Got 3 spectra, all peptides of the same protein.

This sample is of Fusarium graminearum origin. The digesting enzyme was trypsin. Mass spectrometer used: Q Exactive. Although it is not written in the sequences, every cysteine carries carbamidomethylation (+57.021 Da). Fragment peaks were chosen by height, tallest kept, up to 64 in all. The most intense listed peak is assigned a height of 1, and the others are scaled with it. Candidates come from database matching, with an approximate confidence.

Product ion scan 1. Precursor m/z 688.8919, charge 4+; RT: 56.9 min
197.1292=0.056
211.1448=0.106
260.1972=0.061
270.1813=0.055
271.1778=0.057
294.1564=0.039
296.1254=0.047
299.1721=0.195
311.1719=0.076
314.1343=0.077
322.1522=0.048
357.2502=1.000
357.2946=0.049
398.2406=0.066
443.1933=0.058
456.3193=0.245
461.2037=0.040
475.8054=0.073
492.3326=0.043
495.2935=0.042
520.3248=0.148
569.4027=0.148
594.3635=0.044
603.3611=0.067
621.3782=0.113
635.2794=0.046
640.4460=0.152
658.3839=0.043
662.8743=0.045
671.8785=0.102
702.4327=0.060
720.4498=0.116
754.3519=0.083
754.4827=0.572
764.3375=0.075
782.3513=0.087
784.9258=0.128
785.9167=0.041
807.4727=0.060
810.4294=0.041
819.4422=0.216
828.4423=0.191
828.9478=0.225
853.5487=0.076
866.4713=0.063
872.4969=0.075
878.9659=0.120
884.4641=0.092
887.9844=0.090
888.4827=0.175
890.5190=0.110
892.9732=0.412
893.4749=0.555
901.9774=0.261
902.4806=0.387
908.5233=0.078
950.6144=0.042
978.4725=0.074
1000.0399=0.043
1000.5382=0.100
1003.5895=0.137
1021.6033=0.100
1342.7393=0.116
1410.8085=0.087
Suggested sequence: VGLLHTVSTLPSHPESFPVNALVPIK
Confidence in the match: confident, 99%
Competing matches: n/a
Assignments:
197.13  int PV
211.14  int LP
260.20  y2
270.18  b3
296.13  int PES-H2O
299.17  int NAL
311.17  int PVN
314.13  int PES
322.15  int PSH
357.25  y3
398.24  int VNAL
456.32  y4
461.20  int PESF
475.81  y9 2+
492.33  a5
495.29  int PVNAL
520.32  b5
569.40  y5
594.36  int PVNALV
603.36  b6-H2O
621.38  b6
635.28  int PSHPES
640.45  y6
662.87  b13-H2O 2+
671.88  b13 2+
702.43  b7-H2O
754.48  y7
784.93  b15 2+
807.47  b8
819.44  b16-H2O 2+
828.44  b16 2+
828.95  b16 2+ isotope
853.55  y8
866.47  y16 2+
890.52  b9-H2O
892.97  b17-H2O 2+
893.47  b17-H2O 2+ isotope
901.98  b17 2+
902.48  b17 2+ isotope
908.52  b9
1000.04  b19 2+
1000.54  b19 2+ isotope
1003.59  b10-H2O
1021.60  b10
1342.74  b13
1410.81  y13

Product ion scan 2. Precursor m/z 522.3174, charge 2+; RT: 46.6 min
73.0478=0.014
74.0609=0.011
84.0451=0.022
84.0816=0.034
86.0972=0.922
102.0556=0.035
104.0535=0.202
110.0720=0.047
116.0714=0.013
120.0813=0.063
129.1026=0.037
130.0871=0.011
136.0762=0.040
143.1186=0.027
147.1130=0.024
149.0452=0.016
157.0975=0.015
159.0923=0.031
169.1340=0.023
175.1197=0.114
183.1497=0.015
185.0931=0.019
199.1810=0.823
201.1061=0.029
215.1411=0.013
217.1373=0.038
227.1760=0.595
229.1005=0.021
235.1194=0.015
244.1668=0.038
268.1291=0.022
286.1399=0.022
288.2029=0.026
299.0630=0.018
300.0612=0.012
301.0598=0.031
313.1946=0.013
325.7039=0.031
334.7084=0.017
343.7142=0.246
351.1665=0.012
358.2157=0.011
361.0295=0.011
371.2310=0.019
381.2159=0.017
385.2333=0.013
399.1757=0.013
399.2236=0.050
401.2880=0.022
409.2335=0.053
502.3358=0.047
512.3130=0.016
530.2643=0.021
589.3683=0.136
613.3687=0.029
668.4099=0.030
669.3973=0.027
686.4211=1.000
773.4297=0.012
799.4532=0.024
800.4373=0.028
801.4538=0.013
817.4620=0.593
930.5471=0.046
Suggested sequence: IIMPSTIIR
Confidence in the match: confident, 99%
Competing matches: n/a
Assignments:
74.06  imm T
86.10  imm L/I
104.05  imm M
157.10  int PS-CO
175.12  y1
185.09  int PS
199.18  a2
201.11  int MP-CO
215.14  int TI
227.18  b2
229.10  int MP
268.13  int PST-H2O
286.14  int PST
288.20  y2
334.71  y6-H2O 2+
343.71  y6 2+
358.22  b3
399.22  int PSTI
401.29  y3
409.23  y7 2+
502.34  y4
512.31  int PSTII
589.37  y5
668.41  y6-H2O
669.40  y6-NH3
686.42  y6
799.45  y7-H2O
800.44  y7-NH3
817.46  y7
930.55  y8

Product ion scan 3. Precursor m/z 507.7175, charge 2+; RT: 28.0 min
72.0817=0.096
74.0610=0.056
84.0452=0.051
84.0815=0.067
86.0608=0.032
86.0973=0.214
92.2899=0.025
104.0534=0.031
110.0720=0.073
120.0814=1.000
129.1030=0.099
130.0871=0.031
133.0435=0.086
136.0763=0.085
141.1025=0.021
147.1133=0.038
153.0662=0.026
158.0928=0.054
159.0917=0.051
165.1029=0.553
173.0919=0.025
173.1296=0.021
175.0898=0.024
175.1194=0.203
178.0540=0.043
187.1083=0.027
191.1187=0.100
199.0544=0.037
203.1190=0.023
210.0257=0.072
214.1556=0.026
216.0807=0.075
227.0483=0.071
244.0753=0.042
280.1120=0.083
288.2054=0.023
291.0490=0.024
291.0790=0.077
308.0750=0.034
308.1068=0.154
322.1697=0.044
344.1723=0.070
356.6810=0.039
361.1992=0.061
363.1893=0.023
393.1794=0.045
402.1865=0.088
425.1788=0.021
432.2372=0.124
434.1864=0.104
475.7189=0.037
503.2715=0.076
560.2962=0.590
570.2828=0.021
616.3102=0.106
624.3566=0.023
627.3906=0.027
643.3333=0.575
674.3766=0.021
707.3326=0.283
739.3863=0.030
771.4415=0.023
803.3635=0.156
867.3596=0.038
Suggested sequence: FCM[Oxidation]GAAWR
Confidence in the match: confident, 99%
Competing matches: n/a
Assignments:
104.05  imm M
120.08  imm F
133.04  imm C(cam)
158.09  y1-NH3
159.09  imm W
175.12  y1
280.11  a2
308.08  int CM[Oxidation]
308.11  b2
344.17  y2-NH3
361.20  y2
402.19  y7-CH4SO 2+
432.24  y3
434.19  y7 2+
475.72  precursor-CH4SO 2+
503.27  y4
560.30  y5
643.33  y6-CH4SO
707.33  y6
803.36  y7-CH4SO
867.36  y7

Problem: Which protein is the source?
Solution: biotin synthase (FUG_LOCUS431632, A0A4E9EF55, Gibberella zeae).

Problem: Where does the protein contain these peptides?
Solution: FCMGAAWR (201-208), VGLLHTVSTLPSHPESFPVNALVPIK (310-335), IIMPSTIIR (359-367).

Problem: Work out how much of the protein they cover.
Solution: Of 436 residues, they cover 43 (10%).